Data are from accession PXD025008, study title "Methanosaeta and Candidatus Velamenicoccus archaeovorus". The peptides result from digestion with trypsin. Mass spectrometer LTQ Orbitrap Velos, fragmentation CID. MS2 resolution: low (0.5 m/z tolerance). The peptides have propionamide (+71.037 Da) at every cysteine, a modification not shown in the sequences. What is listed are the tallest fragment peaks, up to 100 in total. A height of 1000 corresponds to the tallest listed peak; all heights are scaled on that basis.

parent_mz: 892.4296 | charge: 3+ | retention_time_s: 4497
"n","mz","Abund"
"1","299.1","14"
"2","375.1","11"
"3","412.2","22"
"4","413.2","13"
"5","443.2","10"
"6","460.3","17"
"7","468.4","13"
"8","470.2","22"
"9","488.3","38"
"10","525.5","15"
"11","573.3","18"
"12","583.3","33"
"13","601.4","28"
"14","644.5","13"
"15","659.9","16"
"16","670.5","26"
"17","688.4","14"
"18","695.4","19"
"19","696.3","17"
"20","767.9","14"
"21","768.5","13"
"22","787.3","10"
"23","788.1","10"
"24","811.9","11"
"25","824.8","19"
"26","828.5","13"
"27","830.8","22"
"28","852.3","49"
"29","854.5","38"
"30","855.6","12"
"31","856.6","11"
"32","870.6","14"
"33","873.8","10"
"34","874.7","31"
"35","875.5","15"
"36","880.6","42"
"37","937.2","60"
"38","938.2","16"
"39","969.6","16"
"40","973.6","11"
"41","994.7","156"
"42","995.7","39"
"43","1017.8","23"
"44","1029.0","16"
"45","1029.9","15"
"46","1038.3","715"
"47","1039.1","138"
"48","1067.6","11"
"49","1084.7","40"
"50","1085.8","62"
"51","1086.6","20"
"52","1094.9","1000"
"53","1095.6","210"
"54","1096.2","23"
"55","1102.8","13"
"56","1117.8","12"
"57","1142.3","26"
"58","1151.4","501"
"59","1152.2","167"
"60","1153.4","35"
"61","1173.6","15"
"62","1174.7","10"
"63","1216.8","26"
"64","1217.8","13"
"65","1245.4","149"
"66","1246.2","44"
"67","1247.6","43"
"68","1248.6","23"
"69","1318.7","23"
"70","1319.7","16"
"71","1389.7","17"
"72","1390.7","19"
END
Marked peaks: 854.5 y8, 1084.7 y10, 1247.6 y11, 1318.7 y12, 1389.7 y13, 937.2 y18²⁺, 994.7 y19²⁺, 1038.3 y20²⁺, 1094.9 y21²⁺, 1151.4 y22²⁺, 1216.8 y23²⁺, 1245.4 y24²⁺, 488.3 b5, 601.4 b6, 1085.8 y21-H2O²⁺, 1142.3 y22-H2O²⁺, 470.2 b5-H2O, 1095.6 b22-H2O²⁺, 855.6 y8 isotope, 1248.6 y11 isotope, 1319.7 y12 isotope
Hits:
1. GEGMILSDAVEAIAAYDDGTIDLHAK, 99%
Formula: C115H183N29O42S | Calculated mass: 2674.2796 Da | Mass error: -4.7 ppm | Explained intensity: 73% | Bond coverage: 12 of 25 | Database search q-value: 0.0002